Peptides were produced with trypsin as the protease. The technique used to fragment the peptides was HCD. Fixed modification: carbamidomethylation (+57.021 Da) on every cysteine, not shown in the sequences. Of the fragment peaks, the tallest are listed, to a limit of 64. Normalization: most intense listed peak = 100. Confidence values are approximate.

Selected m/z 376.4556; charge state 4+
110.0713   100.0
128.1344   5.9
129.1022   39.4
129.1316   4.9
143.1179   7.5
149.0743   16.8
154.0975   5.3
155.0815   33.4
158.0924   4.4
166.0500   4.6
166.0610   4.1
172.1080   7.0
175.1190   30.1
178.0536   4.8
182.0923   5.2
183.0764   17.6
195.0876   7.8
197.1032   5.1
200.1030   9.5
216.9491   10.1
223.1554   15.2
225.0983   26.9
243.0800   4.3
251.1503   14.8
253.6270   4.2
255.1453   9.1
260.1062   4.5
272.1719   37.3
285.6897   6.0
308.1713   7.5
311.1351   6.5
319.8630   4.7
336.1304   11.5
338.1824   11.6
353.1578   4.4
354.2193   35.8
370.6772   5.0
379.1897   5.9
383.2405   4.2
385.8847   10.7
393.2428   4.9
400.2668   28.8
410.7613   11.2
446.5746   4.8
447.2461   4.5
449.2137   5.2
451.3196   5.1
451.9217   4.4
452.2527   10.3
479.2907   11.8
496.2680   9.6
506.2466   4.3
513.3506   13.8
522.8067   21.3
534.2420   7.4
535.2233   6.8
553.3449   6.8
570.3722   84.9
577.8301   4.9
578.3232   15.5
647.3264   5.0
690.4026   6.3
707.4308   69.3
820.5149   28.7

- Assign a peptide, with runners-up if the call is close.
  MQAQSHLHGIKPR - 99%

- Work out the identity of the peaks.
  110.0713 immonium H, 158.0924 y1-NH3, 172.1080 QA-CO internal, 175.1190 y1, 195.0876 HG internal, 197.1032 SH-CO internal, 200.1030 QA internal, 223.1554 HL-CO internal, 225.0983 SH internal, 243.0800 b2-NH3, 251.1503 HL internal, 255.1453 y2-NH3, 260.1062 b2, 272.1719 y2, 285.6897 y5²⁺, 308.1713 LHG internal, 319.8630 y8³⁺, 338.1824 SHL internal, 353.1578 QSH internal, 354.2193 y6²⁺, 383.2405 y3-NH3, 400.2668 y3, 410.7613 y7²⁺, 479.2907 y8²⁺, 513.3506 y4, 522.8067 y9²⁺, 553.3449 y5-NH3, 570.3722 y5, 577.8301 y10-H2O²⁺, 578.3232 y10-NH3²⁺, 690.4026 y6-NH3, 707.4308 y6, 820.5149 y7

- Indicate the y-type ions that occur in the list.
  y1, y2, y3, y4, y5, y6, y7, y8 and y9.

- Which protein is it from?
  Mitochondrial brown fat uncoupling protein 1 (Ucp1, P12242, Mus musculus), residues 141 to 153.